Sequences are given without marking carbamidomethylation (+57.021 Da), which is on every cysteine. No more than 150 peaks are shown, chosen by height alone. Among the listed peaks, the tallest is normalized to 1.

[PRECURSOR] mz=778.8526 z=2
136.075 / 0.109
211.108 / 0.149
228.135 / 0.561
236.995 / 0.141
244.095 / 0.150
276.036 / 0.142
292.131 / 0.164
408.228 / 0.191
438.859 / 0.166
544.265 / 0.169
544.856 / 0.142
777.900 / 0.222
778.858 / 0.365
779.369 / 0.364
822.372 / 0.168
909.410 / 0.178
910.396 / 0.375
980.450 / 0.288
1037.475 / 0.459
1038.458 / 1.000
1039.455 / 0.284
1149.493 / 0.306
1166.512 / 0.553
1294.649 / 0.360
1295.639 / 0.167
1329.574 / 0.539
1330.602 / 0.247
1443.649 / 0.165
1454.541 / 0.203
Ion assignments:
imm. Y 136.08
b2-NH3+ 211.11
b2+ 228.14
internal NE 244.10
y3+ 408.23
p++ 778.86
y7+ 822.37
y8+ 909.41
y9+ 980.45
y10+ 1037.48
b11+ 1149.49
y11+ 1166.51
y12+ 1329.57
y13+ 1443.65
Likeliest peptide: INYQ(deam)GASGNENFNK, confident
Formula: C66H97N19O25
Calculated monoisotopic mass: 1555.6903 Da
Precursor error: +0.2 ppm
Intensity explained: 50%
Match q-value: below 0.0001
Species: Ferrimicrobium acidiphilum
Order not fixed by the main ion series: G8-N11, F12-K14

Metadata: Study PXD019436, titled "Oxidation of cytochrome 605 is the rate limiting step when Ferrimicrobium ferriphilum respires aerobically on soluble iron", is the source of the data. Sample species: Ferrimicrobium acidiphilum DSM 19497. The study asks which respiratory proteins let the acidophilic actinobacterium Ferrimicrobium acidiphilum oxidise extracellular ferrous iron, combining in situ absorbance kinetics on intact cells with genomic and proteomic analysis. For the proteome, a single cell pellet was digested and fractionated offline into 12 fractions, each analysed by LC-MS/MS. Conditions of this sample: strain: DSM 19497; material: cells. The protein sample was treated with trypsin for digestion. MS2 spectra: HCD, acquired on Orbitrap Fusion.